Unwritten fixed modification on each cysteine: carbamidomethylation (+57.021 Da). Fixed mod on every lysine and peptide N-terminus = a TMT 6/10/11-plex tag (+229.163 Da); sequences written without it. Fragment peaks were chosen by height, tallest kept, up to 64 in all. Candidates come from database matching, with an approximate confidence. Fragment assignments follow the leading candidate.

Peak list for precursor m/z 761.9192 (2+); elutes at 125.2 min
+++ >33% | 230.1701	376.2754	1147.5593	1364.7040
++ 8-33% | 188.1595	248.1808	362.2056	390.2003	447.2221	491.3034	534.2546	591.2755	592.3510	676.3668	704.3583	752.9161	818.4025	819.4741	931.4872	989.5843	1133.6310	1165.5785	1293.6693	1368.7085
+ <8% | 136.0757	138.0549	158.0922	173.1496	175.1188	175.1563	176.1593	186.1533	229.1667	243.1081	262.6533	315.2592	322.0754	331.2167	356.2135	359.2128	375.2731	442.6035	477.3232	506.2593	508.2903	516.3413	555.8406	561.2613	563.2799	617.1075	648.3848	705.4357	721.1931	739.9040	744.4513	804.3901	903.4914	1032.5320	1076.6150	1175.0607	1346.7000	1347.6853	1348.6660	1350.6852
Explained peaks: 230.17 (tag ion) | 362.21 (a1) | 376.28 (y1) | 390.20 (b1) | 447.22 (b2) | 491.30 (y2) | 506.26 (a3) | 534.25 (b3) | 563.28 (a4) | 591.28 (b4) | 592.35 (y3) | 676.37 (a5) | 704.36 (b5) | 705.44 (y4) | 744.45 (y5-H2O) | 752.92 (prec-H2O++) | 818.40 (b7) | 819.47 (y6) | 903.49 (a8) | 931.49 (b8) | 989.58 (y8) | 1032.53 (b9) | 1076.62 (y9) | 1133.63 (y10) | 1147.56 (b10)
Candidates, best first:
1. CGSGLGGLTDK [confident]
Modified residues: only the fixed ones
Formula: C58[13C]8H113N15[15N]2O21S
Calculated mass: 1521.8227 Da
Precursor mass error: +0.8 ppm
Matched intensity: 68%
Bond coverage: 9 of 10
Neutral mass: 1521.824 Da
Cleavage: one end was not made by the enzyme

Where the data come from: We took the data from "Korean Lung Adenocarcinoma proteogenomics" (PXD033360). Taxonomy: Homo sapiens. The sample: material: lung tissue; clinical group: never-smoker lung adenocarcinoma without EGFR or ALK alteration; extract: tryptic peptides, high-pH reversed-phase fraction, global proteome; fraction: 21. Digestion was done with trypsin. Tandem mass spectra were obtained on Q Exactive by means of HCD fragmentation.